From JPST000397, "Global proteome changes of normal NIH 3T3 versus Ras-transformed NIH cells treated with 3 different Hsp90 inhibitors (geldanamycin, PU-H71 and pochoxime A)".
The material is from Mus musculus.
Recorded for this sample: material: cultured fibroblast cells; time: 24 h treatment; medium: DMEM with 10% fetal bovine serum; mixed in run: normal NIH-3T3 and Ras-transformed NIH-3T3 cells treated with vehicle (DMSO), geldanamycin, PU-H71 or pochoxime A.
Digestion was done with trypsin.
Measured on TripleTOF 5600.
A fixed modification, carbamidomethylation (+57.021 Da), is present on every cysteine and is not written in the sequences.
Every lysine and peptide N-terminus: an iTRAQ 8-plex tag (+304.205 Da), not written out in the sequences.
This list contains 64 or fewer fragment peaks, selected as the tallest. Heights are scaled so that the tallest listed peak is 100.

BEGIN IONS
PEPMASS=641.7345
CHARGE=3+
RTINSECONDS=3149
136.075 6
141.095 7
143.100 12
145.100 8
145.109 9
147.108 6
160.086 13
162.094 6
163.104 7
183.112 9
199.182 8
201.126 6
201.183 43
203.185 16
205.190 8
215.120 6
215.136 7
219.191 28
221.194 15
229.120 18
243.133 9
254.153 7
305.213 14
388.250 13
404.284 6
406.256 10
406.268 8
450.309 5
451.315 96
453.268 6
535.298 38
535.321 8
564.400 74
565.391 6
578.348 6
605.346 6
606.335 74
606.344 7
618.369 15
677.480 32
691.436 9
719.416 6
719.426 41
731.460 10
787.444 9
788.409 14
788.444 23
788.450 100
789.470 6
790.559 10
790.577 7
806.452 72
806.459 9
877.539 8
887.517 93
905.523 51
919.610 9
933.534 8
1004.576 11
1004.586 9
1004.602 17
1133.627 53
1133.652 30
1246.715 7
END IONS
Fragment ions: 451.315 [y(1) +K], 564.400 [y(2) +L], 677.480 [y(3) +L], 790.577 [y(4) +L], 919.610 [y(5) +E], 406.256 [b(1) +T], 535.298 [b(2) +E], 606.344 [b(3) +A], 719.426 [b(4) +L], 806.459 [b(5) +S], 905.523 [b(6) +V], 1004.586 [b(7) +V], 1133.627 [b(8) +E], 1246.715 [b(9) +L], 788.444 [b(5)-H2O], 887.517 [b(6)-H2O], 578.348 [a(3)], 215.136 [int EL-CO], 229.120 [int VE], 243.133 [int EL], 305.213 [cleaved tag]
Match: TEALSVVELLLK, 0.99
Modified residues: only the fixed ones
Share of listed intensity explained: 48%
Bond coverage: 11 of 11
Protein: Proteasome adapter and scaffold protein ECM29 (Ecpas, Q6PDI5)
Protein's organism: Mus musculus
Neutral mass: 1922.182 Da
Residues the ladder does not order: none